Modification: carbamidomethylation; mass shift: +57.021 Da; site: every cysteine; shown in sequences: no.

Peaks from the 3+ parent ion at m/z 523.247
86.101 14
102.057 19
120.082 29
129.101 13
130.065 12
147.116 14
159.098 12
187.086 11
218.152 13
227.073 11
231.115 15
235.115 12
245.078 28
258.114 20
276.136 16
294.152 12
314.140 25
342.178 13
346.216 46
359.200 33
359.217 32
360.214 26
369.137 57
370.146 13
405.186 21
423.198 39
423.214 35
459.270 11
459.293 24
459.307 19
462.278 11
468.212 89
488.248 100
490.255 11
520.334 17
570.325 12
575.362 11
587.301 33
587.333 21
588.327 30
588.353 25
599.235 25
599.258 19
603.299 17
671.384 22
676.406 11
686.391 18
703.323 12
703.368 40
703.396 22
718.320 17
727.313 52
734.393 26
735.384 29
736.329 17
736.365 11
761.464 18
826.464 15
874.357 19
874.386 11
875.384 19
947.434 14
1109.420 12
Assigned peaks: 120.082 = imm(F); 129.101 = y1-H2O; 218.152 = y2; 276.136 = b2; 405.186 = b3-H2O; 423.198 = b3; 459.293 = y5; 570.325 = y6-H2O; 588.327 = y6; 603.299 = b5-H2O; 703.368 = y7; 718.320 = b6-H2O; 736.329 = b6; 947.434 = y9
Top candidate: QFFPTDEDEIGAAK
Probability: 99%
Also possible: none in contention
Molecular formula: C70H102N16O25
Explained intensity: 21%
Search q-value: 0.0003
Precursor neutral mass: 1566.719 Da
Order not shown by the fragments: Q1-F2, P4-T5, I10-A12, A13-K14

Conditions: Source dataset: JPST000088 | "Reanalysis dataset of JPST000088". Sample origin: Homo sapiens. Protein cleavage by trypsin. Instrument used: TripleTOF 5600.